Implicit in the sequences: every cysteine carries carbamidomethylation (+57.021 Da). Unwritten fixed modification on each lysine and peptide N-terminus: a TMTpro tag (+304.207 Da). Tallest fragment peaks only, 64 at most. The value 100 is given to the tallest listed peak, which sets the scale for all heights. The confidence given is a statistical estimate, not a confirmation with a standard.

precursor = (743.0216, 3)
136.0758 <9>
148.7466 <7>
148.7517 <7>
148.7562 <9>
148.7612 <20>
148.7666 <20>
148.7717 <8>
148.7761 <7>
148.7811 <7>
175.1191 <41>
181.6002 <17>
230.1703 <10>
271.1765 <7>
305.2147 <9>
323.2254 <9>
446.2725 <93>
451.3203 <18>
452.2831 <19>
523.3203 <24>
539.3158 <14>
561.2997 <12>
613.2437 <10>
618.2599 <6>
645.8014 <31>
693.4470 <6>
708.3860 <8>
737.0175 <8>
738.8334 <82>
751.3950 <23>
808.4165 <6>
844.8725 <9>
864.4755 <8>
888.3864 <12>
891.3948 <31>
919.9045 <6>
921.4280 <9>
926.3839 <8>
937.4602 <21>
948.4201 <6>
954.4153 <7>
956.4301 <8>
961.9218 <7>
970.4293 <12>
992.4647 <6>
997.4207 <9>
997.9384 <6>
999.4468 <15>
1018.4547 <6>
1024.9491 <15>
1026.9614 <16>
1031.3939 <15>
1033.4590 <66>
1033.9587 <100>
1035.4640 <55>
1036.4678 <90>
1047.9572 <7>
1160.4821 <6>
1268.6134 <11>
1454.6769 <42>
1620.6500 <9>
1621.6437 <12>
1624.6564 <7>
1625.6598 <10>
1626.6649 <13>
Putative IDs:
- FSPDGELYASGSEDGTLR and a sodium ion in place of a proton (+21.982 Da), position not fixed by the fragments, probability 90%
Taxon: Mus musculus
Fragment ions: 136.0758 is imm(Y); 175.1191 is y(1); 271.1765 is y(2)-17; 305.2147 is intact tag; 446.2725 is y(4); 452.2831 is b(1); 539.3158 is b(2); 561.2997 is y(5); 737.0175 is parent-18^3; 738.8334 is y(14)^2; 751.3950 is b(4); 808.4165 is b(5); 844.8725 is y(16)^2; 888.3864 is y(17)^2; 921.4280 is y(9); 992.4647 is y(10); 1268.6134 is y(12)

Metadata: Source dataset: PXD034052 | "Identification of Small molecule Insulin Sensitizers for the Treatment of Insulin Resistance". Species sampled: Mus musculus. The sample: multiplex: pooled TMTpro-16plex channels of mixed experimental conditions. Proteolysis was carried out with trypsin. Acquired on Orbitrap Eclipse with HCD.